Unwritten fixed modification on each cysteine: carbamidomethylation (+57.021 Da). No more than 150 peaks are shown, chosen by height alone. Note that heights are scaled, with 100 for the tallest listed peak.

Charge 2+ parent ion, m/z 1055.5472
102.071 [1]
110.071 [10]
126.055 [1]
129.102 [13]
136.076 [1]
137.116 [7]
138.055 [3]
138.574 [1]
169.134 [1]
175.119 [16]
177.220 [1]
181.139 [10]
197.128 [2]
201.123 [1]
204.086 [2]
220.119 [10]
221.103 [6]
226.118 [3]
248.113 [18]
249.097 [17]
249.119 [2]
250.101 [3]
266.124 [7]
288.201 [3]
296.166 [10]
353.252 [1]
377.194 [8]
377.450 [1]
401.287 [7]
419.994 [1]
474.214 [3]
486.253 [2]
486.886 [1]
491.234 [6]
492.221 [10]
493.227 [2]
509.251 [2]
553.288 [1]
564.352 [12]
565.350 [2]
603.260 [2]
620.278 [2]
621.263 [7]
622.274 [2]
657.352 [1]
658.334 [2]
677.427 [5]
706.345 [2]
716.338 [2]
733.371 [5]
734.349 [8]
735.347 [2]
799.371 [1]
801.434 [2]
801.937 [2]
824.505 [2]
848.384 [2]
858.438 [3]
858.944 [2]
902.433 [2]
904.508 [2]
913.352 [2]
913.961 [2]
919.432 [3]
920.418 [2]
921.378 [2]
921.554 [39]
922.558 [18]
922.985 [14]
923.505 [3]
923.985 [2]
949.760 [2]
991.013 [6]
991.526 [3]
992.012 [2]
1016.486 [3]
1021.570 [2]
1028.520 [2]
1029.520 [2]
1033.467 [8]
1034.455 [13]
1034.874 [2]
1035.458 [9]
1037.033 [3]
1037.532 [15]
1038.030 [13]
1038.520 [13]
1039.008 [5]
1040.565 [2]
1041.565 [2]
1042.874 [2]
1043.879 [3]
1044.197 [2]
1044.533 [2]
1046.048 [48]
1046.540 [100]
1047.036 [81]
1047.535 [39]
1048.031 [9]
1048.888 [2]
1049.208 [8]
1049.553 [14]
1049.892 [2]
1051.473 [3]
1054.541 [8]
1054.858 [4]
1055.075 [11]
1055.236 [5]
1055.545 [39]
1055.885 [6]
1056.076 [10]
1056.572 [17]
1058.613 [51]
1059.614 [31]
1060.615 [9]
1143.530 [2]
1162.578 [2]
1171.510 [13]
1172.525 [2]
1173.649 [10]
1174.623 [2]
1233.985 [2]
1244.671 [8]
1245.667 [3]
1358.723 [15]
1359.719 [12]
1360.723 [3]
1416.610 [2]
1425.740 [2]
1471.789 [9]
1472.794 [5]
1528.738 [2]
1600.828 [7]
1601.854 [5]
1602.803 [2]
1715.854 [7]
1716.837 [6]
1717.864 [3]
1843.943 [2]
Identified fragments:
- 110.071: immonium H
- 136.076: immonium Y
- 175.119: y1
- 248.113: b2-H2O
- 249.097: b2-NH3
- 249.119: b2-H2O iso1
- 250.101: b2-NH3 iso1
- 266.124: b2
- 288.201: y2
- 377.194: b3-NH3
- 401.287: y3
- 486.253: KDEL internal
- 491.234: b4-H2O
- 492.221: b4-NH3
- 493.227: b4-NH3 iso1
- 509.251: b4
- 564.352: y4
- 620.278: b5-H2O
- 621.263: b5-NH3
- 677.427: y5
- 733.371: b6-H2O
- 734.349: b6-NH3
- 735.347: b6-NH3 iso1
- 824.505: y6
- 848.384: b7-NH3
- 858.438: y14++
- 858.944: y14++ iso1
- 902.433: b15-H2O++
- 913.961: y15-NH3++
- 919.432: b8-NH3
- 921.554: y7
- 922.558: y7 iso1
- 991.013: y16++
- 1033.467: b9-H2O
- 1034.455: b9-NH3
- 1035.458: b9-NH3 iso1
- 1046.048: precursor-H2O++
- 1046.540: precursor-NH3++
- 1047.036: precursor-NH3++ iso1
- 1047.535: precursor-NH3++ iso2
- 1048.031: precursor-NH3++ iso3
- 1051.473: b9
- 1058.613: y8
- 1059.614: y8 iso1
- 1060.615: y8 iso2
- 1171.510: b10-NH3
- 1173.649: y9
- 1244.671: y10
- 1245.667: y10 iso1
- 1358.723: y11
- 1359.719: y11 iso1
- 1360.723: y11 iso2
- 1471.789: y12
- 1472.794: y12 iso1
- 1528.738: b13-NH3
- 1600.828: y13
- 1715.854: y14
- 1843.943: y15
Peptide call: QHKDELNADHPFIYIIR with an M+1 precursor
Estimated probability: 0.90
Modifications: none | Calculated monoisotopic mass: 2108.0803 Da | Share of listed intensity explained: 67% | Bond coverage: 16 of 16 | From protein: Serpin B5 (SERPINB5, P36952) | Residues: 343-359 | Measured neutral mass: 2109.080 Da (M+1 peak) | Residues the ladder does not order: none

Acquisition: Organism: Homo sapiens. Recorded for this sample: material: cell lysate; method: SILAC, Q Exactive; silac pair: MCF-10A vs MCF-7. These are HCD spectra.